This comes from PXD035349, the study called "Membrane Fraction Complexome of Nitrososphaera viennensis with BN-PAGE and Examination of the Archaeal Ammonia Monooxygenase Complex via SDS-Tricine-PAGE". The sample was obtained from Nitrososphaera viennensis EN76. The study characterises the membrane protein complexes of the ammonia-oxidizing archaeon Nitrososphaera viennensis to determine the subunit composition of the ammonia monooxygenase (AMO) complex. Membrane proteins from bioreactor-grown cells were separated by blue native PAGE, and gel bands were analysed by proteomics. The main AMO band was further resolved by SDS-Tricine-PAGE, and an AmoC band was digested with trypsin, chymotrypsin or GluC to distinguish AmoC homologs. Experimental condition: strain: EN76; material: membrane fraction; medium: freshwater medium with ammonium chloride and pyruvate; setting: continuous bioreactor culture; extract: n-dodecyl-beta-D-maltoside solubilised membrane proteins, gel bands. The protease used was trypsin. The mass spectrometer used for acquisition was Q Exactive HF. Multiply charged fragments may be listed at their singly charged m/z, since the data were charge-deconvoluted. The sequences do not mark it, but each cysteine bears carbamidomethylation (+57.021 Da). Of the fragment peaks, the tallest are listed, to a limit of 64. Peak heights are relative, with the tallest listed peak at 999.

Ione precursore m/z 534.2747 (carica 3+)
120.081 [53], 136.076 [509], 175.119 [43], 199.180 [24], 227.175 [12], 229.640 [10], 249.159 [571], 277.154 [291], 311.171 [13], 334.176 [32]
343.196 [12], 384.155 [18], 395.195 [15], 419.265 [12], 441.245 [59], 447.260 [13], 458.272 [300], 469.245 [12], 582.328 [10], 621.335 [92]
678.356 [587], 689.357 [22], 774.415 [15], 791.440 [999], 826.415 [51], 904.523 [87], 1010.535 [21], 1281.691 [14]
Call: DGFSAIAIHGDLTQR
Certainty: 90%
Competing matches: nothing close
PTMs: none; Molecular formula: C69H109N21O23; Monoisotopic mass: 1599.8005 Da; Share of listed intensity explained: 5%; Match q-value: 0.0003; Precursor neutral mass: 1599.802 Da
Peaks accounted for:
120.081 [53] [Imm-F], 136.076 [509] [n/a], 175.119 [43] [y(1)], 199.180 [24] [n/a], 227.175 [12] [n/a], 229.640 [10] [n/a], 249.159 [571] [n/a], 277.154 [291] [n/a], 311.171 [13] [n/a], 334.176 [32] [n/a]
343.196 [12] [n/a], 384.155 [18] [n/a], 395.195 [15] [n/a], 419.265 [12] [n/a], 441.245 [59] [n/a], 447.260 [13] [n/a], 458.272 [300] [n/a], 469.245 [12] [n/a], 582.328 [10] [n/a], 621.335 [92] [n/a]
678.356 [587] [n/a], 689.357 [22] [y(6)], 774.415 [15] [n/a], 791.440 [999] [n/a], 826.415 [51] [y(7)], 904.523 [87] [n/a], 1010.535 [21] [y(9)], 1281.691 [14] [y(12)]